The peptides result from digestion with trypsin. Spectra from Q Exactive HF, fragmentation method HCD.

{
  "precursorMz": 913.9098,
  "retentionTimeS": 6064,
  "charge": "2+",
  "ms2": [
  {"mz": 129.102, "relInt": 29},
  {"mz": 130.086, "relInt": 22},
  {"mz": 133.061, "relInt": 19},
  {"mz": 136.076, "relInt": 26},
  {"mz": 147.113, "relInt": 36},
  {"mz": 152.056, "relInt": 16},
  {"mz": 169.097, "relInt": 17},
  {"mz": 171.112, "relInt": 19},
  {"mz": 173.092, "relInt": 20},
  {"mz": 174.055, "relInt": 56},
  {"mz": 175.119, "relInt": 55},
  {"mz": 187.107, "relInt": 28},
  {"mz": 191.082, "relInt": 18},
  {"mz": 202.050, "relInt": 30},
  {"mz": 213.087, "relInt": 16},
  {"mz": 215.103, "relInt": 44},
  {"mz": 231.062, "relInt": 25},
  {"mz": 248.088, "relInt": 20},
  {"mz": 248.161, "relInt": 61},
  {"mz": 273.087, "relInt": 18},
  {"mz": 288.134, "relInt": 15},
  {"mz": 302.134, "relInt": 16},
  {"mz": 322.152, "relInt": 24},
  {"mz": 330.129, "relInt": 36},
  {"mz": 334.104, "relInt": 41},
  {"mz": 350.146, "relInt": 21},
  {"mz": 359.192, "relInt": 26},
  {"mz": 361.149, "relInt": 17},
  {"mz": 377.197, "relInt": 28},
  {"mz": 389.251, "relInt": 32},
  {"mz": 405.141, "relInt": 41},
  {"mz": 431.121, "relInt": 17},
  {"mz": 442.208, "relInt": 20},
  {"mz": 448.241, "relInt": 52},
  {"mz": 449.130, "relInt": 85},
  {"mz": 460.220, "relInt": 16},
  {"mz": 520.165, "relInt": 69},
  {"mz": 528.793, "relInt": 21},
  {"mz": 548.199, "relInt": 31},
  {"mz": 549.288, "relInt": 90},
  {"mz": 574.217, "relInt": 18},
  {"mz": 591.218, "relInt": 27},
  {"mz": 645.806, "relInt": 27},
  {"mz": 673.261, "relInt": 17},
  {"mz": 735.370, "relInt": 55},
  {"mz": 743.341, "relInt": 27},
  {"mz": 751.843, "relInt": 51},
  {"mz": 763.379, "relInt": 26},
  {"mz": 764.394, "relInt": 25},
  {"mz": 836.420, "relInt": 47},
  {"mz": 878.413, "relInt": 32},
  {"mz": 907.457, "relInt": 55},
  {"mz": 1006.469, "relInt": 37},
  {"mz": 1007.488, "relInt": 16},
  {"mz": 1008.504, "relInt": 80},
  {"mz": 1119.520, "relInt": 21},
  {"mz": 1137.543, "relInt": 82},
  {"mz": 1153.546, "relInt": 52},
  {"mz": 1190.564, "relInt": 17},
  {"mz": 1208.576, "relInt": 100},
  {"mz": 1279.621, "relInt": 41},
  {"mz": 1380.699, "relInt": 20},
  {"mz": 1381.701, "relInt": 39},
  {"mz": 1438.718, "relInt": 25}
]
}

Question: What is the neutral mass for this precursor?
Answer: Computed: 1825.805 Da. Method: (m/z − 1.00728) × 2.

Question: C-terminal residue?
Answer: Lysine, i.e. K.

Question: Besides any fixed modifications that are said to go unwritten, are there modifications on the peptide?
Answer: Yes, it bears dioxidation on W4.

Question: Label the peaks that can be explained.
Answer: y1-H2O at 129.102; y1-NH3 at 130.086; y1 at 147.113; internal TA at 173.092; a2 at 187.107; b2 at 215.103; internal DD at 231.062; y2 at 248.161; internal TW at 288.134; a3 at 302.134; b3 at 330.129; internal DW[+31.9898] at 334.104; y3-H2O at 359.192; internal W[+31.9898]AA at 361.149; internal DW[+31.9898]A at 405.141; y4 at 448.241; internal DDW[+31.9898] at 449.130; internal TATW at 460.220; internal DDW[+31.9898]A at 520.165; b4 at 548.199; y5 at 549.288; y6 at 735.370; y7 at 836.420; y8 at 907.457; y9 at 1008.504; y10 at 1137.543; y11-H2O at 1190.564; y11 at 1208.576; y12 at 1279.621

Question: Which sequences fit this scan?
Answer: VDDW[+31.9898]AAETATWTAETK
Chance of being right: 90%
Alternatives: none

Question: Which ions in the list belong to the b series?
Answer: b2, b3 and b4.

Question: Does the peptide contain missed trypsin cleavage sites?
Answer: None were missed.

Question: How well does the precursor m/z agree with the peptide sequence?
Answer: The theoretical value, m/z 913.9076, yields a relative error of +2.4 ppm.

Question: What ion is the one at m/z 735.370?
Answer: m/z 735.370 is identified as y6, representing the last 6 residues (WTAETK), charge 1+.